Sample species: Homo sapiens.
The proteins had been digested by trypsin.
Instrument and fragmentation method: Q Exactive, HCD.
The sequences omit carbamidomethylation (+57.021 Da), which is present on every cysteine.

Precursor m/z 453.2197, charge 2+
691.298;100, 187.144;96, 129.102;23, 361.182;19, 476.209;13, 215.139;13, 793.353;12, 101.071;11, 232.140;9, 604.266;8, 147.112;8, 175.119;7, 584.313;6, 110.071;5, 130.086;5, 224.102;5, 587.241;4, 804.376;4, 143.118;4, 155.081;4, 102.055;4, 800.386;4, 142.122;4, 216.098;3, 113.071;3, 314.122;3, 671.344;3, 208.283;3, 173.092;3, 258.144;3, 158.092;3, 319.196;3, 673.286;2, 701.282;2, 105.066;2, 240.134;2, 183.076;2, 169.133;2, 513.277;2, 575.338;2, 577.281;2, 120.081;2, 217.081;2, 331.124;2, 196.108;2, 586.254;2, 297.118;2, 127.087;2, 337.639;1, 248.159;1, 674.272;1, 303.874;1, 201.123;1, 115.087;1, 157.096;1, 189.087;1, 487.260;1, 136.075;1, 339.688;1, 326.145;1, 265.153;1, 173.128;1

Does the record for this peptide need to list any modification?
No modification to report.

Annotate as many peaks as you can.
y1 +R at 175.119 | y2 +G at 232.140 | y3 +E at 361.182 | y4 +D at 476.209 | y5 +Q at 604.266 | y6 +S at 691.298 | y7 +L at 804.376 | b2 +TL at 215.139 | y1-NH3 at 158.092 | y5-H2O at 586.254 | y5-NH3 at 587.241 | y6-H2O at 673.286 | y6-NH3 at 674.272 | y6-NH3^2 at 337.639 | a2 at 187.144 | internal-LS-CO at 173.128 | internal-LS at 201.123 | internal-SQ at 216.098 | internal-SQD at 331.124 | immonium Q at 101.071 | immonium E at 102.055

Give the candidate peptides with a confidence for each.
* TLSQDEGR (firm)